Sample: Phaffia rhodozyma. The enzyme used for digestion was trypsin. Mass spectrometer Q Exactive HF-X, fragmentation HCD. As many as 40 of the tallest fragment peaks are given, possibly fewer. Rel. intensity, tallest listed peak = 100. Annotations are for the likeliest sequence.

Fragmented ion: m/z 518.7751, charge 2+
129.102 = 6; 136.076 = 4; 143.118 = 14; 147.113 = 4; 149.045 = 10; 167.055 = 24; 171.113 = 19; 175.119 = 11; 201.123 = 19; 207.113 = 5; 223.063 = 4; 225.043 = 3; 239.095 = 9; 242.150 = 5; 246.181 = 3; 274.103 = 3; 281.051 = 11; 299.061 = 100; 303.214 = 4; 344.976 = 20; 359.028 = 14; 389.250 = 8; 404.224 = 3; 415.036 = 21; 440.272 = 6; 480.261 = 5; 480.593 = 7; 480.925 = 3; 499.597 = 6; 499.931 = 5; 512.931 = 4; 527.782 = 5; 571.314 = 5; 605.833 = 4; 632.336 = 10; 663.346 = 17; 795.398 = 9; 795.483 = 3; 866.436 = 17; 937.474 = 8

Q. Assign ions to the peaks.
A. y1 +K at 147.113; y2 +K[+114.0429] at 389.250; y4 +NE at 632.336; y5 +Y at 795.398; y6 +A at 866.436; y7 +A at 937.474; b2 +VA at 171.113; b3 +A at 242.150; y1-H2O at 129.102; a2 at 143.118; immonium Y at 136.076

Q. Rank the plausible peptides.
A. VAAYNEK[+114.0429]K
Posterior probability: 0.99